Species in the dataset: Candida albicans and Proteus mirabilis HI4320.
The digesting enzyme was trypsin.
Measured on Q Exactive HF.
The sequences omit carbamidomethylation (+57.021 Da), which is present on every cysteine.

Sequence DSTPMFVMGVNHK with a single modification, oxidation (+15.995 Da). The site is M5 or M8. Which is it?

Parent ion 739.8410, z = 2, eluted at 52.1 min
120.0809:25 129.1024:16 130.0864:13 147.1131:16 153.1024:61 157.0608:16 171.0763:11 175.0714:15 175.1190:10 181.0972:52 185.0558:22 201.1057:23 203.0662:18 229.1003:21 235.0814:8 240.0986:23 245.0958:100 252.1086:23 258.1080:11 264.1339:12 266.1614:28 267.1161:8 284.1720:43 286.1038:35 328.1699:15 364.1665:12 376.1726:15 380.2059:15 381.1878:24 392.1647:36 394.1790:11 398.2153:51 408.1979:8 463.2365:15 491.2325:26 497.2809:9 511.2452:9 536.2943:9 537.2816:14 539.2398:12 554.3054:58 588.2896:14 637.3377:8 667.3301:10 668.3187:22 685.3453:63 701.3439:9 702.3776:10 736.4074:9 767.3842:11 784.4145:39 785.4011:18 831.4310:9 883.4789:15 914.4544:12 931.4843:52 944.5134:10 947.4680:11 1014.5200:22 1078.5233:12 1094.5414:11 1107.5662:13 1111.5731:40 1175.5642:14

Judged by y6 at 685.3453, y7 at 784.4145 and y8 at 931.4843, the fit is to M5 and not to M8. It is on M5, making the peptide DSTPM(ox)FVMGVNHK.

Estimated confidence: confident, 99%
Identified fragments:
147.1131 y1
284.1720 y2
398.2153 y3
497.2809 y4
554.3054 y5
685.3453 y6
784.4145 y7
931.4843 y8
1078.5233 y9
1175.5642 y10
588.2896 y10++
203.0662 b2
129.1024 y1-H2O
130.0864 y1-NH3
266.1614 y2-H2O
380.2059 y3-H2O
381.1878 y3-NH3
537.2816 y5-NH3
668.3187 y6-NH3
767.3842 y7-NH3
914.4544 y8-NH3
1014.5200 y9-CH4SO
1111.5731 y10-CH4SO
185.0558 b2-H2O
286.1038 b3-H2O
175.0714 a2
245.0958 int(PM(ox))
252.1086 int(NH)
392.1647 int(PM(ox)F)
394.1790 int(M(ox)FV)
408.1979 int(GVNH)
491.2325 int(PM(ox)FV)
120.0809 F immonium